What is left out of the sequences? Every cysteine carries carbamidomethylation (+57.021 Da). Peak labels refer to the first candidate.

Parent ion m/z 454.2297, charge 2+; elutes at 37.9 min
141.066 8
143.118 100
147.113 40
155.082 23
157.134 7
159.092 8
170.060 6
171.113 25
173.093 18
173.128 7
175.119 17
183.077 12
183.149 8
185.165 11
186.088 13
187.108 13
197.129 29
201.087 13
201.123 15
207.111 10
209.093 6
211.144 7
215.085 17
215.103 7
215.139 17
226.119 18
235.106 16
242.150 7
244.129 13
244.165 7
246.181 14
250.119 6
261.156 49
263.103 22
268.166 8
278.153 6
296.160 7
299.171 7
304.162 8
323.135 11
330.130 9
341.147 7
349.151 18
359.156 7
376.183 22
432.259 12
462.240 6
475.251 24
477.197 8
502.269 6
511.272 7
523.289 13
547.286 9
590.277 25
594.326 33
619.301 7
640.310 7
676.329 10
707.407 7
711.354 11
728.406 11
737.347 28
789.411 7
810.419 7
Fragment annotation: 143.118 = a2, 147.113 = y1, 171.113 = b2, 244.129 = y2-NH3, 261.156 = y2, 330.130 = int DVD, 359.156 = y3-NH3, 376.183 = y3, 475.251 = y4, 477.197 = int FDVD, 590.277 = y5, 737.347 = y6
Assignment: AVFDVDNK 99%
Modified residues: none | Formula: C40H62N10O14 | Precursor error: +0.2 ppm | Intensity explained: 37% | Bond coverage: 6 of 7 | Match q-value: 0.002 | Measured neutral mass: 906.445 Da | Residues the ladder does not order: A1-V2

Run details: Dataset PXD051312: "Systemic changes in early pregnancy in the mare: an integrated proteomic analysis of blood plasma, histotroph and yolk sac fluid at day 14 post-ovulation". Derived from Equus caballus. Protein cleavage by trypsin. Acquired with HCD fragmentation.